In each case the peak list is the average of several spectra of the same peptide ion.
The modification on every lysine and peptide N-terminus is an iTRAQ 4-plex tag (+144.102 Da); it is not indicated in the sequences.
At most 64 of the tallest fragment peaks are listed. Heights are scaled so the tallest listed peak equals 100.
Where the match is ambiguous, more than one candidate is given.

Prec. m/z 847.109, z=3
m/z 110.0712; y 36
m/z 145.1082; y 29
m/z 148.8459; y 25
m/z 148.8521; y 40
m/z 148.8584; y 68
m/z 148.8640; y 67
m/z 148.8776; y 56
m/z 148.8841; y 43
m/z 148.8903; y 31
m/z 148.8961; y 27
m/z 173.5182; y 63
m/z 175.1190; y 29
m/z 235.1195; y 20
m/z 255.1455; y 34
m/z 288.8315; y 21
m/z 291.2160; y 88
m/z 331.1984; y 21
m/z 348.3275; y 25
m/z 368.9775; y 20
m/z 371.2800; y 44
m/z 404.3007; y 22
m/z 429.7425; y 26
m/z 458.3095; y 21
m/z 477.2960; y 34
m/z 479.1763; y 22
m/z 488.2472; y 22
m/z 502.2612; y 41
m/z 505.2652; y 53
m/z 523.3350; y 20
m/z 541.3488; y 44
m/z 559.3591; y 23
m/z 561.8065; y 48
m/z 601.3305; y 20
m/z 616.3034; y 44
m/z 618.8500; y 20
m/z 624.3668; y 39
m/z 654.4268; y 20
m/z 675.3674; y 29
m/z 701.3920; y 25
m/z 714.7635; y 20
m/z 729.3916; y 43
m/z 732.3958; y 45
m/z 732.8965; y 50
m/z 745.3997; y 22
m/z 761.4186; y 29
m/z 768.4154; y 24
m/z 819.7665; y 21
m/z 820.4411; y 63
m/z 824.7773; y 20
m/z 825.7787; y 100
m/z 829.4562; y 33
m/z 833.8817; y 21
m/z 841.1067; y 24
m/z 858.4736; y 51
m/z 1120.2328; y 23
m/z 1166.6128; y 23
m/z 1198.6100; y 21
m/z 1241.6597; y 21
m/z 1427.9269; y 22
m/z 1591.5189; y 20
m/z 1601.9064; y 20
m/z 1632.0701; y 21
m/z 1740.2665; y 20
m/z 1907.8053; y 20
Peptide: FSNEKDLLNNAM[Oxidation]PHFWK, 99%
Modified residues: oxidation on M12
Elemental formula: C108[13C]9H175N28[15N]3O30S
Share of listed intensity explained: 32%
Residues the ladder does not order: F1-D6, L8-N9, A11-M12
Peaks accounted for:
- 825.7787: precursor-CH4SO³⁺
- 291.2160: y(1)
- 505.2652: b(6)²⁺
- 858.4736: y(5)
- 732.8965: b(10)²⁺ 13C
- 561.8065: b(7)²⁺
- 732.3958: b(10)²⁺
- 624.3668: y(3)
- 110.0712: immonium H
- 477.2960: y(2)
- 761.4186: y(4)
- 675.3674: b(9)²⁺
- 145.1082: whole tag
- 429.7425: y(5)²⁺
- 841.1067: precursor-H2O³⁺

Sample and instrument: Sample from Plasmodium falciparum. Peptides were fragmented with HCD.